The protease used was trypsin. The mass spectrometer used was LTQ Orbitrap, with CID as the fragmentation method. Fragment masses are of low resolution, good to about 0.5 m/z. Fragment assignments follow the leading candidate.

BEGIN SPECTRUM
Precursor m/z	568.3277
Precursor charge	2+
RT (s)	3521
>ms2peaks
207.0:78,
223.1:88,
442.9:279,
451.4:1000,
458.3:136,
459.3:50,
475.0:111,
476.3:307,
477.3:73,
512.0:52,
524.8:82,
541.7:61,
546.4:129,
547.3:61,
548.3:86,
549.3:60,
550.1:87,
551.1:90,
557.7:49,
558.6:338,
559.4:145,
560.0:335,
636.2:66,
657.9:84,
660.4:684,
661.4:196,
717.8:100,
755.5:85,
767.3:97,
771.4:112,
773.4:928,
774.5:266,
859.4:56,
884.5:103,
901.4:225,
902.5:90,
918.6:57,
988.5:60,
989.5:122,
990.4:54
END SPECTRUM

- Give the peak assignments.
  y5 546.4
y6 +N 660.4
y7 +I 773.4
y8²⁺ +K 451.4
y9²⁺ +F 524.8
b4 476.3
b8 918.6
b9 +A 989.5
y7-H2O 755.5
y8-NH3 884.5
b4-H2O 458.3
a2 207.0
y8 or b8-NH3 901.4
b4 M+1 477.3
y5 M+1 547.3
y6 M+1 661.4
y7 M+1 774.5
b9 M+1 990.4

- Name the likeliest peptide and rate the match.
  SFKINSQLAK, probability 0.99

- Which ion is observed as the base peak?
  The peak at m/z 451.4 is assigned to y8²⁺, which represents the last 8 residues (KINSQLAK), charge 2+.

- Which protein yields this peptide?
  Non-specific lipid-transfer protein (KIW84_013634, A0A9D5GYA8, Pisum sativum), residues 94 to 103.

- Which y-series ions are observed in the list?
  y5, y6, y7, y8 and y9.